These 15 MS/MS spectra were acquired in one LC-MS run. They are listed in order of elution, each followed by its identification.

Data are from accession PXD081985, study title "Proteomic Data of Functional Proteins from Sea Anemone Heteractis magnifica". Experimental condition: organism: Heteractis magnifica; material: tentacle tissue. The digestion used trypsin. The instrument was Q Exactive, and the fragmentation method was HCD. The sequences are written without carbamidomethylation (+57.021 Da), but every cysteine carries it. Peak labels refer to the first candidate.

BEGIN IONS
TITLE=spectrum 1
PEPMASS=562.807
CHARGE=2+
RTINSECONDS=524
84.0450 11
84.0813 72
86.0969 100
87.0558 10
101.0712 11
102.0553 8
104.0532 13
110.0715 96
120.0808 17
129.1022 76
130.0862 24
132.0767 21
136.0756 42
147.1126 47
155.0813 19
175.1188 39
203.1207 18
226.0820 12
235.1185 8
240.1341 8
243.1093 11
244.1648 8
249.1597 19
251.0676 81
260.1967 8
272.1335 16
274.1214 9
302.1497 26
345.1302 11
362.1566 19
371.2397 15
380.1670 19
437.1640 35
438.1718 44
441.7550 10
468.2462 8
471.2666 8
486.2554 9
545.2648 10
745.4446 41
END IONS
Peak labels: {"y1": 147.1126, "y2": 260.1967, "y7": 745.4446, "y8^2": 441.7550, "b2": 243.1093, "b3": 380.1670, "y1-18": 129.1022, "y1-17": 130.0862, "b2-17": 226.0820, "b3-18": 362.1566, "a1": 87.0558, "internal-PSTSL": 486.2554, "imm. Q-17": 84.0450, "imm. K-17": 84.0813, "imm. L/I": 86.0969, "imm. Q": 101.0712, "imm. H": 110.0715}
Proposed peptide: NQHPSTSLIK (prob. 90%)
Monoisotopic mass: 1123.5986 Da; Explained intensity: 54%; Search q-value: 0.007

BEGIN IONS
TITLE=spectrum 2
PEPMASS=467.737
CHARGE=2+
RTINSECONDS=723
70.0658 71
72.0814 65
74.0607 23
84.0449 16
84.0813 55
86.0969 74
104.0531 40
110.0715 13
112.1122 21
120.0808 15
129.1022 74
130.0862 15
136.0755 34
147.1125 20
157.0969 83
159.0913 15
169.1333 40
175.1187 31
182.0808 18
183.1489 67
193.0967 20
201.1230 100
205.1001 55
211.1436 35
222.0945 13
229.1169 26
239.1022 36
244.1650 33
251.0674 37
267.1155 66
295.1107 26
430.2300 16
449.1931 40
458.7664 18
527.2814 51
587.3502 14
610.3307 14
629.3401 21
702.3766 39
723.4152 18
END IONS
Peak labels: {"y1": 175.1187, "y5": 587.3502, "y6": 702.3766, "a1": 74.0607, "a2": 205.1001, "imm. V": 72.0814, "imm. E-18": 84.0449, "imm. L/I": 86.0969, "imm. M": 104.0531}
Proposed peptide: TMDEVIAR (prob. 90%)
Monoisotopic mass: 933.4590 Da; Explained intensity: 24%; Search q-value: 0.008

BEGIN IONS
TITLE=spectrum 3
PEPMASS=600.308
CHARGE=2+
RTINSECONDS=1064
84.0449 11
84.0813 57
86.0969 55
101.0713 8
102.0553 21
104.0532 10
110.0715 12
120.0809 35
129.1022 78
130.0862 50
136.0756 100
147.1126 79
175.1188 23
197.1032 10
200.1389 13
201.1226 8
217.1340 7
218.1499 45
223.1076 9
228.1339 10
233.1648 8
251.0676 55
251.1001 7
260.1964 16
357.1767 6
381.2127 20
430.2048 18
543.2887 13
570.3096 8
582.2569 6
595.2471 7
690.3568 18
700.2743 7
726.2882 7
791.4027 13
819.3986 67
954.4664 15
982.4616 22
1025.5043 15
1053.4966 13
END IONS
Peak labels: {"y1": 147.1126, "y2": 218.1499, "y3": 381.2127, "b4": 430.2048, "b5": 543.2887, "b6": 690.3568, "b7": 819.3986, "b8": 982.4616, "b9": 1053.4966, "y1-18": 129.1022, "y1-17": 130.0862, "y2-18": 200.1389, "y2-17": 201.1226, "b2-17": 197.1032, "a7": 791.4027, "a8": 954.4664, "a9": 1025.5043, "imm. E-18": 84.0449, "imm. K-17": 84.0813, "imm. L/I": 86.0969, "imm. E": 102.0553, "imm. F": 120.0809, "imm. Y": 136.0756}
Proposed peptide: GRTDLFEYAK (prob. 99%)
Monoisotopic mass: 1198.5982 Da; Explained intensity: 79%; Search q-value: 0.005

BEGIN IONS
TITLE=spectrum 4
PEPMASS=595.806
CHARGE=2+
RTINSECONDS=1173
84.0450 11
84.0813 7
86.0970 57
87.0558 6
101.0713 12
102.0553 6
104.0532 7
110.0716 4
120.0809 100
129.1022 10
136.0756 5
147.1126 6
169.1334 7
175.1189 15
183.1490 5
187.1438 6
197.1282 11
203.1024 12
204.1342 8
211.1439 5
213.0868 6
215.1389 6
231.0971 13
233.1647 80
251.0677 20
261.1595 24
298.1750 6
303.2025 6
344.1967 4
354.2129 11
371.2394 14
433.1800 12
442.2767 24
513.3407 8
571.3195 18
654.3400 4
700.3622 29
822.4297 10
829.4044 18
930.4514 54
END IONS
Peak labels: {"y1": 175.1189, "y3": 371.2394, "y4": 442.2767, "y5": 571.3195, "y6": 700.3622, "y7": 829.4044, "y8": 930.4514, "b2": 261.1595, "y3-17": 354.2129, "b3-18": 344.1967, "a2": 233.1647, "internal-PV-28": 169.1334, "internal-LT-28": 187.1438, "internal-PV": 197.1282, "internal-TE-28": 203.1024, "internal-TE-18": 213.0868, "internal-LT": 215.1389, "internal-TE": 231.0971, "imm. E-18": 84.0450, "imm. L/I": 86.0970, "imm. E": 102.0553, "imm. F": 120.0809}
Proposed peptide: FLTEEEAPVR (prob. 99%)
Monoisotopic mass: 1189.5979 Da; Explained intensity: 79%; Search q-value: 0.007

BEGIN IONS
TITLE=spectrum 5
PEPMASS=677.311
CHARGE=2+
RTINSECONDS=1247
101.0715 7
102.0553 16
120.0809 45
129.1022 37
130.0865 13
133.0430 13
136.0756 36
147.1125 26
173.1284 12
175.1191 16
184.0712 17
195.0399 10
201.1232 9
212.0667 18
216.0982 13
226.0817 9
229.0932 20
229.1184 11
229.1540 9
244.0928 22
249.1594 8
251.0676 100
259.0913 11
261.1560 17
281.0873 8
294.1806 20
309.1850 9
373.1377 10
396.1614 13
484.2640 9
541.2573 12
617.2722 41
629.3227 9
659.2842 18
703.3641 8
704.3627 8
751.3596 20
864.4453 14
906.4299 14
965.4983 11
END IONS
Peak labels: {"y1": 147.1125, "y2": 294.1806, "y6": 751.3596, "y7": 864.4453, "y8": 965.4983, "b2": 229.0932, "y1-18": 129.1022, "y1-17": 130.0865, "b2-17": 212.0667, "imm. E": 102.0553, "imm. F": 120.0809, "imm. C(cam)": 133.0430}
Proposed peptide: NNCTIDENVFK (prob. 99%)
Monoisotopic mass: 1352.6031 Da; Explained intensity: 35%; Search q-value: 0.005

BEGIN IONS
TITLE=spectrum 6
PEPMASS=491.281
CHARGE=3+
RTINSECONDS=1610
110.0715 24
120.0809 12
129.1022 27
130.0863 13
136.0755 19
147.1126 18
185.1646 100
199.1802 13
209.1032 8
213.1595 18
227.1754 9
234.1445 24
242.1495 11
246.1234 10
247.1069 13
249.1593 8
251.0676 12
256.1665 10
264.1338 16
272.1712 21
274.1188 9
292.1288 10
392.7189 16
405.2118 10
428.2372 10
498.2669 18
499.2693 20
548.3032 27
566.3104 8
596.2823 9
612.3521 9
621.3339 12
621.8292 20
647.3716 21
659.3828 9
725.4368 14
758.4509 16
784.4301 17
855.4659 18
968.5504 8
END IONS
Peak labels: {"y1": 147.1126, "y2": 234.1445, "y6": 548.3032, "y7": 647.3716, "y8": 784.4301, "y8^2": 392.7189, "y9": 855.4659, "y9^2": 428.2372, "y10": 968.5504, "y11^2": 566.3104, "b2": 213.1595, "y1-18": 129.1022, "y1-17": 130.0863, "y12-18^2": 621.3339, "y12-17^2": 621.8292, "a2": 185.1646, "internal-AH": 209.1032, "internal-IQ": 242.1495, "internal-QY-28": 264.1338, "internal-QY": 292.1288, "internal-IQY": 405.2118, "imm. H": 110.0715, "imm. Y": 136.0755}
Proposed peptide: VIQYLAHVSGGLSK (prob. 99%)
Monoisotopic mass: 1470.8195 Da; Explained intensity: 68%; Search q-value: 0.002

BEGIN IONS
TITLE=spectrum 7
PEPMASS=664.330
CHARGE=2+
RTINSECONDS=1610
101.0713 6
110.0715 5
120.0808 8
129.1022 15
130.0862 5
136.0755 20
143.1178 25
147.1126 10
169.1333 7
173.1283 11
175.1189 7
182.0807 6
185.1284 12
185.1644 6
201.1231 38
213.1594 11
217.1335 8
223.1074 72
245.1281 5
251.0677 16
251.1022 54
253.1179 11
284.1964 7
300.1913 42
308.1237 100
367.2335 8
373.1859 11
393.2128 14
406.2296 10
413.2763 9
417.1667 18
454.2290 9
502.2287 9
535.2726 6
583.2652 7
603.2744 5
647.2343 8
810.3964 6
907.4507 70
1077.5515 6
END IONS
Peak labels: {"y1": 147.1126, "y4": 406.2296, "y5": 535.2726, "y7": 810.3964, "y8": 907.4507, "y8^2": 454.2290, "y10": 1077.5515, "b2": 251.1022, "b3": 308.1237, "y1-18": 129.1022, "y1-17": 130.0862, "y2-17": 201.1231, "a2": 223.1074, "internal-PF-28": 217.1335, "internal-PF": 245.1281, "internal-PFQ": 373.1859, "internal-PFQE": 502.2287, "internal-PFQET": 603.2744, "imm. Q": 101.0713, "imm. F": 120.0808, "imm. Y": 136.0755}
Proposed peptide: SYGIPFQETSAK (prob. 99%)
Monoisotopic mass: 1326.6456 Da; Explained intensity: 67%; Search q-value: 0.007

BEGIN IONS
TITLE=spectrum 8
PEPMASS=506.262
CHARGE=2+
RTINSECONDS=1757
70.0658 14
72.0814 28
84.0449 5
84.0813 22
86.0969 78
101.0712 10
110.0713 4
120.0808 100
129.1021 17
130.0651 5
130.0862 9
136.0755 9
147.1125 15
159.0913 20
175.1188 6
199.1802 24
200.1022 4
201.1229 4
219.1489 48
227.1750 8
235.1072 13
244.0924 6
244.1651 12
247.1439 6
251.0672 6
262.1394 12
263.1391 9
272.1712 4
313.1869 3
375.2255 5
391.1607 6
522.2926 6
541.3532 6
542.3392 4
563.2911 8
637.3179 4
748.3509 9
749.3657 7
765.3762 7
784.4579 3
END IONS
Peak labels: {"y1": 147.1125, "y2": 262.1394, "y3": 375.2255, "y4": 522.2926, "y5": 637.3179, "y6": 765.3762, "b2": 247.1439, "y1-18": 129.1021, "y1-17": 130.0862, "y6-17": 748.3509, "a2": 219.1489, "internal-QD": 244.0924, "internal-QDF": 391.1607, "imm. V": 72.0814, "imm. Q-17": 84.0449, "imm. K-17": 84.0813, "imm. L/I": 86.0969, "imm. Q": 101.0712, "imm. F": 120.0808}
Proposed peptide: FVQDFLDK (prob. 99%)
Monoisotopic mass: 1010.5073 Da; Explained intensity: 69%; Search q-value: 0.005

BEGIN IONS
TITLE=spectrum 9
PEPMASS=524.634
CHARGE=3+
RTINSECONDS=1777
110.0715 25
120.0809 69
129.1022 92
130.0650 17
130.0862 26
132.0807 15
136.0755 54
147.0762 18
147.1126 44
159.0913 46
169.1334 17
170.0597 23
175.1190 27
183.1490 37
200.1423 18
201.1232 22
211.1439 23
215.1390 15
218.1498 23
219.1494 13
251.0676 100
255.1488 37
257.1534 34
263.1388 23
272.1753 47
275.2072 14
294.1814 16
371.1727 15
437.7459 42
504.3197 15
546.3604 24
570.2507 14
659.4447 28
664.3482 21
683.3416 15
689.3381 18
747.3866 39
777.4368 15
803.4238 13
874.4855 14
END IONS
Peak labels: {"y1": 147.1126, "y2": 275.2072, "y5": 546.3604, "y6": 659.4447, "b2": 211.1439, "b8": 683.3416, "y1-18": 129.1022, "y1-17": 130.0862, "a2": 183.1490}
Proposed peptide: LPAAASGDMVLATVKK (prob. 90%)
Monoisotopic mass: 1570.8753 Da; Explained intensity: 26%; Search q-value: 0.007

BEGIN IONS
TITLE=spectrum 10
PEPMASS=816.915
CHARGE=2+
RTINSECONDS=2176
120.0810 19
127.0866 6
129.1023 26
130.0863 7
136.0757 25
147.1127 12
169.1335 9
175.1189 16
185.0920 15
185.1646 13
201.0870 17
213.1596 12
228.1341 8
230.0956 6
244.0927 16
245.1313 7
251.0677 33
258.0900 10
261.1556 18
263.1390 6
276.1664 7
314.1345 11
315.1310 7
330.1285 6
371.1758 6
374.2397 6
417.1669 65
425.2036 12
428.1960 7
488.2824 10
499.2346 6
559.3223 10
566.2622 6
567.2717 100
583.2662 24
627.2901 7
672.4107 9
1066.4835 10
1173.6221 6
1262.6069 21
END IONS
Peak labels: {"y1": 175.1189, "y9": 1066.4835, "y11": 1262.6069, "b2": 213.1596, "a2": 185.1646}
Proposed peptide: VLGTPVSSIVCTEDR (prob. 90%)
Monoisotopic mass: 1631.8189 Da; Explained intensity: 12%; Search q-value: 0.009

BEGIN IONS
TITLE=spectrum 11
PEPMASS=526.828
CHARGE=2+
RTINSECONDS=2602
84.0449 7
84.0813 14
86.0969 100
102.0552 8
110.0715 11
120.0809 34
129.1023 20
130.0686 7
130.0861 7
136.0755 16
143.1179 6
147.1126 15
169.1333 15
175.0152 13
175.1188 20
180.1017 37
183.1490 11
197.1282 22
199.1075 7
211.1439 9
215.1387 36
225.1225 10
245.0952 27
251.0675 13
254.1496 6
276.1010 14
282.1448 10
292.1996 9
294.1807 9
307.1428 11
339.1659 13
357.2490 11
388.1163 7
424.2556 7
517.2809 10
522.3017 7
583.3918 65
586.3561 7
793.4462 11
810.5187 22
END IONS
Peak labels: {"y1": 175.1188, "y5": 583.3918, "y5^2": 292.1996, "y8": 810.5187, "b2-18": 225.1225, "b3-18": 282.1448, "b4-18": 339.1659, "a1": 102.0552, "a2": 215.1387, "internal-PV-28": 169.1333, "internal-IP-28": 183.1490, "internal-PV": 197.1282, "internal-IP": 211.1439, "imm. E-18": 84.0449, "imm. L/I": 86.0969}
Proposed peptide: ELGGIPVLVR (prob. 90%)
Monoisotopic mass: 1051.6390 Da; Explained intensity: 52%; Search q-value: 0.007

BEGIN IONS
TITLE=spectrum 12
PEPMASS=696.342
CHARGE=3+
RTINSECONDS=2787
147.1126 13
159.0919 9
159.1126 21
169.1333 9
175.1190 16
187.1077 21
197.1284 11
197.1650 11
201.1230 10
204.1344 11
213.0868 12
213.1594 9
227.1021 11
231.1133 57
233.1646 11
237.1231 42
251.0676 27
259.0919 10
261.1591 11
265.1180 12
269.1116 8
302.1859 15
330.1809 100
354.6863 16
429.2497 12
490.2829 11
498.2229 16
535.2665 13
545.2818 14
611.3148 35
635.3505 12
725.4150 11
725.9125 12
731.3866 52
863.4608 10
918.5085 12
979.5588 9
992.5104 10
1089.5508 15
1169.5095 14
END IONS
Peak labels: {"y1": 175.1190, "y4": 535.2665, "y6": 731.3866, "y9": 1169.5095, "b5": 611.3148, "b6^2": 354.6863, "b8": 918.5085}
Proposed peptide: ERPDLPPICYDPVLCSR (prob. 90%)
Monoisotopic mass: 2085.9976 Da; Explained intensity: 22%; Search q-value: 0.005

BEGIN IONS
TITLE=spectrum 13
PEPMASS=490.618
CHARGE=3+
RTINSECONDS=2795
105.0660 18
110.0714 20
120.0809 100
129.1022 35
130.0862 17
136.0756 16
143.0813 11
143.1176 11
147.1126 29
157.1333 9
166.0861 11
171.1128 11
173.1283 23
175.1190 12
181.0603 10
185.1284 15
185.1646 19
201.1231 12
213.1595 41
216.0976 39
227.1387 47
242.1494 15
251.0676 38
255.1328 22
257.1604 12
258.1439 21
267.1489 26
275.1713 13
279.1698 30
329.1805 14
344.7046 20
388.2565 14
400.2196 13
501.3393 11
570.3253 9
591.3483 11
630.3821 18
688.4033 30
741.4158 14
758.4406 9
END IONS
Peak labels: {"y1": 147.1126, "y2": 275.1713, "y3": 388.2565, "y4": 501.3393, "y5": 630.3821, "y6": 758.4406, "b2": 216.0976, "b3": 329.1805, "b4": 400.2196, "b6": 570.3253, "y1-18": 129.1022, "y1-17": 130.0862, "y2-18": 257.1604, "y2-17": 258.1439, "y6-17": 741.4158, "internal-AVA": 242.1494}
Proposed peptide: SQIAVAAAQELLQK (prob. 99%)
Monoisotopic mass: 1468.8249 Da; Explained intensity: 33%; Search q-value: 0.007

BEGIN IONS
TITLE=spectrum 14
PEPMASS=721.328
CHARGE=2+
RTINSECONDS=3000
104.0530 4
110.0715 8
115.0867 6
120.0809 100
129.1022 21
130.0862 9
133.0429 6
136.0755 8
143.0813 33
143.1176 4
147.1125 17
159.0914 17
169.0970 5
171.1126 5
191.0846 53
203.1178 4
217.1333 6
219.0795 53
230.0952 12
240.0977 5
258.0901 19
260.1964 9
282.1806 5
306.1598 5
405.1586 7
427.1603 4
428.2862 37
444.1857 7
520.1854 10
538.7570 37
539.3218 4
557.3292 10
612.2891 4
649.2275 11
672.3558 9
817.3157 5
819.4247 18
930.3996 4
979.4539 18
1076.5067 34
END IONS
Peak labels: {"y1": 147.1125, "y2": 260.1964, "y4": 428.2862, "y5": 557.3292, "y6": 672.3558, "y7": 819.4247, "y8": 979.4539, "y9": 1076.5067, "y9^2": 538.7570, "y10^2": 612.2891, "b2": 219.0795, "y1-18": 129.1022, "y1-17": 130.0862, "y5-18": 539.3218, "a2": 191.0846, "internal-PA": 169.0970, "internal-PC-28": 230.0952, "internal-PC": 258.0901, "internal-PAL": 282.1806, "internal-FPC": 405.1586, "internal-PCFD": 520.1854, "internal-PCFDE": 649.2275, "imm. M": 104.0530, "imm. F": 120.0809, "imm. C(cam)": 133.0429}
Proposed peptide: SMFPCFDEPALK (prob. 99%)
Monoisotopic mass: 1440.6418 Da; Explained intensity: 81%; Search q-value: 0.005

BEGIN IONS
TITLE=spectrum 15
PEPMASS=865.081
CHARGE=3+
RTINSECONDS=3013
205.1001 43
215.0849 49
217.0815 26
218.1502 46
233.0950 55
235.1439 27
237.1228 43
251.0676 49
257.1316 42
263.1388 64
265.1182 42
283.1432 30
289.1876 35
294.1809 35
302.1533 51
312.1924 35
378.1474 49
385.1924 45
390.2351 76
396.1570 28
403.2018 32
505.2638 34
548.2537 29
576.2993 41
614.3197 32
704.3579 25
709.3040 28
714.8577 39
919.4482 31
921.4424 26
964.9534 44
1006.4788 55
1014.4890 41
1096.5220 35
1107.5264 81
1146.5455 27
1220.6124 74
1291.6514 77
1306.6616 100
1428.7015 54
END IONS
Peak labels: {"y2": 218.1502, "y3": 289.1876, "y4": 390.2351, "y5": 505.2638, "y6": 576.2993, "y7": 704.3579, "y9": 919.4482, "y10": 1006.4788, "y11": 1107.5264, "y12": 1220.6124, "y13": 1291.6514, "y14": 1428.7015, "y14^2": 714.8577, "y17^2": 921.4424, "y18^2": 964.9534, "y19^2": 1014.4890, "y21^2": 1146.5455, "b3": 302.1533, "b4": 403.2018, "b4-18": 385.1924, "b5-18": 548.2537, "internal-MT-28": 205.1001, "internal-MT-18": 215.0849, "internal-DT": 217.0815, "internal-MT": 233.0950, "internal-YV-28": 235.1439, "internal-TY-28": 237.1228, "internal-YV": 263.1388, "internal-TY": 265.1182, "internal-MTY-18": 378.1474, "internal-MTY": 396.1570}
Proposed peptide: AVMTYVSSYYHALTSSQQADTAAK (prob. 99%)
Monoisotopic mass: 2592.2166 Da; Explained intensity: 78%; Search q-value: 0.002